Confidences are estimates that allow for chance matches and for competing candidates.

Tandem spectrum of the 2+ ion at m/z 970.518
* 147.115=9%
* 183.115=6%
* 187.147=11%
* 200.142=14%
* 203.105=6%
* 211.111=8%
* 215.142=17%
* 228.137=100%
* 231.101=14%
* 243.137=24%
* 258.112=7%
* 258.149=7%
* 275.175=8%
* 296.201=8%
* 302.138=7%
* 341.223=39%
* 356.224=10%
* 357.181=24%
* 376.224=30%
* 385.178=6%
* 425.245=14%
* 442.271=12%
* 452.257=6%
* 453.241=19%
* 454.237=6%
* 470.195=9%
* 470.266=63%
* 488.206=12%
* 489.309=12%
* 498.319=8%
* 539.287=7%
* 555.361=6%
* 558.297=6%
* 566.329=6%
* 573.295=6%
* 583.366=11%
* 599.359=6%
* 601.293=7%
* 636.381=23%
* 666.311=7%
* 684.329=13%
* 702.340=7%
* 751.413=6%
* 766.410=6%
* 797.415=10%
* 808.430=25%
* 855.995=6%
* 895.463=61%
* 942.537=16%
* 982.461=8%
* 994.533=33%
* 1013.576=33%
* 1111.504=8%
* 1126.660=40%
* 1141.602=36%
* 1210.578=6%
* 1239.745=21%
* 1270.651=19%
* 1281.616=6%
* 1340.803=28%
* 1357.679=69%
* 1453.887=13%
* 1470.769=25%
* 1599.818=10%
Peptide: LNLEISEFVSGDFLTQK
Confidence: 99%
Other possibilities: n/a
Formula: C88H138N20O29
Bonds covered: 15 of 16
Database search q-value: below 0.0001
Neutral mass: 1939.021 Da
Peak labels: 147.115: y1, 187.147: int(LT-CO), 200.142: a2, 211.111: b2-NH3, 215.142: int(LT), 228.137: b2, 243.137: int(LE), 258.149: y2-NH3, 275.175: y2, 341.223: b3, 356.224: int(LEI), 357.181: int(NLE), 376.224: y3, 442.271: a4, 452.257: b4-H2O, 453.241: b4-NH3, 470.266: b4, 489.309: y4, 566.329: b5-NH3, 636.381: y5, 751.413: y6, 808.430: y7, 895.463: y8, 994.533: y9, 1141.602: y10, 1270.651: y11, 1357.679: y12, 1470.769: y13, 1599.818: y14
Probable second peptide in the scan: TEAGELTILATELTHLTK/2 at m/z 971.04, with 231.101: b2, 302.138: b3, 488.206: b5, 599.359: y5, 601.293: b6, 702.340: b7, 942.537: y8, 1013.576: y9, 1126.660: y10, 1239.745: y11, 1340.803: y12, 1453.887: y13

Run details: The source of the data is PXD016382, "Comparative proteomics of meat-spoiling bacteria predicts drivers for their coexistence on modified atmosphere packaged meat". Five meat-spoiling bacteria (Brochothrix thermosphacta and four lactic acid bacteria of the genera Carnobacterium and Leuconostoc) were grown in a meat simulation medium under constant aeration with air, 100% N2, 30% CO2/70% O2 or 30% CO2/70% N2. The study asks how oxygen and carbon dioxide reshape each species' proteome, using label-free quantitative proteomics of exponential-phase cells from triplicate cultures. The protease here was trypsin. Measured on Q Exactive HF-X (HCD).